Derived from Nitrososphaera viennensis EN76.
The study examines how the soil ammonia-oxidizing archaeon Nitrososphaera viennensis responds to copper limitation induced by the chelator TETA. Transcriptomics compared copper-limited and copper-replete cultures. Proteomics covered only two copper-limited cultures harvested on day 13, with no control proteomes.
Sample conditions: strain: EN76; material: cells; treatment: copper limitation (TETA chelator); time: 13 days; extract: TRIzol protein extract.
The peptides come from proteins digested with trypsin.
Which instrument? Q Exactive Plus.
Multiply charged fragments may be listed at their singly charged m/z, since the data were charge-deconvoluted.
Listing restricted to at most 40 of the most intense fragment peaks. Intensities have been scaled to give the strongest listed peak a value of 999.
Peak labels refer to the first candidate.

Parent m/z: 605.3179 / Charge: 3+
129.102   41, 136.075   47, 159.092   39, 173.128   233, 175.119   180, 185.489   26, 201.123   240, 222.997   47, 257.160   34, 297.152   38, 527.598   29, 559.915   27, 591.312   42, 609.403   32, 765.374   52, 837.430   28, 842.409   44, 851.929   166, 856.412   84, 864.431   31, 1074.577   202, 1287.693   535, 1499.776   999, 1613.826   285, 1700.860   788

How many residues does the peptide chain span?
16 residues long.

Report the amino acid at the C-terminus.
Arginine, written R.

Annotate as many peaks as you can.
1499.776 y13
1700.860 y15
1287.693 y11
1613.826 y14
201.123 b2
173.128 a2
1074.577 y9
175.119 y1
765.374 y6
842.409 y15-NH3++
591.312 y4
159.092 Imm-W
297.152 b3-H2O
257.160 y2-NH3
864.431 y7
837.430 b8

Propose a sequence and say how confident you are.
ISNPDGRPLVSSMWVR (99%)

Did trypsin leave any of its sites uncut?
None present.

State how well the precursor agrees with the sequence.
+0.8 ppm, based on a calculated m/z of 605.3174.

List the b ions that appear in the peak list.
b2 and b8.

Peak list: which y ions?
y1, y4, y6, y7, y9, y11, y13, y14 and y15.